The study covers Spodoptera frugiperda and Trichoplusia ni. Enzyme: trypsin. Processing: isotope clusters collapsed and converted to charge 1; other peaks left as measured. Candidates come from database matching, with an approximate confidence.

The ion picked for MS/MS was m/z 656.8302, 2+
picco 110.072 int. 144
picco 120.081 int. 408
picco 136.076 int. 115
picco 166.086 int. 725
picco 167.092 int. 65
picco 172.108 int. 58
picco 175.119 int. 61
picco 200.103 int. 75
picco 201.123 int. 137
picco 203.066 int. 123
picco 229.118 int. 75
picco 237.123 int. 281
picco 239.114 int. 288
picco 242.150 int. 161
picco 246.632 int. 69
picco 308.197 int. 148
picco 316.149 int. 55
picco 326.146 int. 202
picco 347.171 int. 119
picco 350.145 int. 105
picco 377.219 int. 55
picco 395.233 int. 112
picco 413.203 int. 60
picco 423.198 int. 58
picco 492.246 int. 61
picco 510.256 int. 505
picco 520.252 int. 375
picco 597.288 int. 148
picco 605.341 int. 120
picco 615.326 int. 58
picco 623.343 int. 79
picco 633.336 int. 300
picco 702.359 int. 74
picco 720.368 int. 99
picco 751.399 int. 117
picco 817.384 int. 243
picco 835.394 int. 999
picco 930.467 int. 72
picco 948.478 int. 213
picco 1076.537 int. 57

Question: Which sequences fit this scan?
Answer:
* THSPPISDLQAF: almost certain, 99%

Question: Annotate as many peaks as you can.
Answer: 166.09 y1, 237.12 y2, 239.11 b2, 326.15 b3, 423.20 b4, 520.25 b5, 633.34 b6, 720.37 b7, 835.39 b8, 948.48 b9, 1076.54 b10, 347.17 y3-18, 615.33 b6-18, 702.36 b7-18, 817.38 b8-18, 930.47 b9-18, 605.34 a6, 172.11 internal QA-28, 200.10 internal QA, 201.12 internal IS, 203.07 internal SD, 229.12 internal DL, 242.15 internal LQ, 308.20 internal PPI, 316.15 internal ISD, 413.20 internal PISD, 510.26 internal PPISD, 623.34 internal PPISDL, 110.07 Imm-H, 120.08 Imm-F, 167.09 y1 13C